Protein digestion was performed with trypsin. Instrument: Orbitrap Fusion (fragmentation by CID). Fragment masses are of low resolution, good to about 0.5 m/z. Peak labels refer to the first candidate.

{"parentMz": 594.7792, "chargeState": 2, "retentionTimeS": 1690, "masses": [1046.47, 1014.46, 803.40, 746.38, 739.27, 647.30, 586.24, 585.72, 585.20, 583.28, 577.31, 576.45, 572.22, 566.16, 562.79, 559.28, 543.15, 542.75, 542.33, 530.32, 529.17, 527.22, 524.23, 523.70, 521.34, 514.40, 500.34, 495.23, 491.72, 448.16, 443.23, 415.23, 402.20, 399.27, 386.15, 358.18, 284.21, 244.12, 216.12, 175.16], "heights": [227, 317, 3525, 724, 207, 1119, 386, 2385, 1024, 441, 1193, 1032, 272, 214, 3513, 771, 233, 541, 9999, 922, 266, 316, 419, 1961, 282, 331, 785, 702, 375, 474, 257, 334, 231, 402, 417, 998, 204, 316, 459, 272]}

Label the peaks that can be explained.
mz,ion
175.16,y1 +R
399.27,y3 +SH
500.34,y4 +T
647.30,y5 +M[+15.9949]
746.38,y6 +V
803.40,y7 +G
402.20,y7^2
495.23,y8^2 +W
1046.47,y9 +G
523.70,y9^2
559.28,y10^2 +A
386.15,b4
443.23,b5 +G
542.33,b6 +V
1014.46,b10
524.23,b6-18
358.18,a4
415.23,a5
514.40,a6
585.72,parent-18^2

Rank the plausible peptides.
AAGWGVM[+15.9949]TSHR
Est. probability: 0.99

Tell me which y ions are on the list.
y1, y3, y4, y5, y6, y7, y8, y9 and y10.

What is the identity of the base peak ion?
The m/z 542.33 peak is b6, meaning the first 6 residues (AAGWGV), charge 1+.

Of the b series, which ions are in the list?
b4, b5, b6 and b10.

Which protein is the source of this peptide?
phosphopyruvate hydratase (AB1Y20_018070, A0AB34JN10), residues 439 to 449 (not unique: other genes encoding it, 4).